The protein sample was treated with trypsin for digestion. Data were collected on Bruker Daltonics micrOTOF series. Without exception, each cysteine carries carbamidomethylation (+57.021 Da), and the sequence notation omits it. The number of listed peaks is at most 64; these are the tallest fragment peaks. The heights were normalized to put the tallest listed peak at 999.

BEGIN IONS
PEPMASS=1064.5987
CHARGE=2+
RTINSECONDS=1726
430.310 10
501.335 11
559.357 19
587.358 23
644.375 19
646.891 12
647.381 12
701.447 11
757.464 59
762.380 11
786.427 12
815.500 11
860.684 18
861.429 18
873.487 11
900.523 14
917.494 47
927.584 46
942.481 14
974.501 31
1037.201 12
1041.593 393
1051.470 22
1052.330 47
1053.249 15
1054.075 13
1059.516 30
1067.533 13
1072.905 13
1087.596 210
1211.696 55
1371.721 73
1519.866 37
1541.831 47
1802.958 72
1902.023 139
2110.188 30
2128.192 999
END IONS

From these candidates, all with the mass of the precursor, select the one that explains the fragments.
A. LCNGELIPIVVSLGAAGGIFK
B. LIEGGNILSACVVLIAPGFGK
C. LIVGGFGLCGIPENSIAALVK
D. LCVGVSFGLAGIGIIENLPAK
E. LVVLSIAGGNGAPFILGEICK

C, peptide LIVGGFGLCGIPENSIAALVK. Number of matched b and y ions: 0 for A, 1 for B, 16 for C, 0 for D and 0 for E.

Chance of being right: 99%
Peak labels: [(430.310, "y4"), (501.335, "y5"), (559.357, "a6"), (587.358, "b6"), (644.375, "b7"), (701.447, "y7"), (757.464, "b8"), (815.500, "y8"), (917.494, "b9"), (974.501, "b10"), (1041.593, "y10"), (1087.596, "b11"), (1211.696, "y12"), (1371.721, "y13"), (1541.831, "y15"), (1802.958, "y18"), (1902.023, "y19"), (2128.192, "parent")]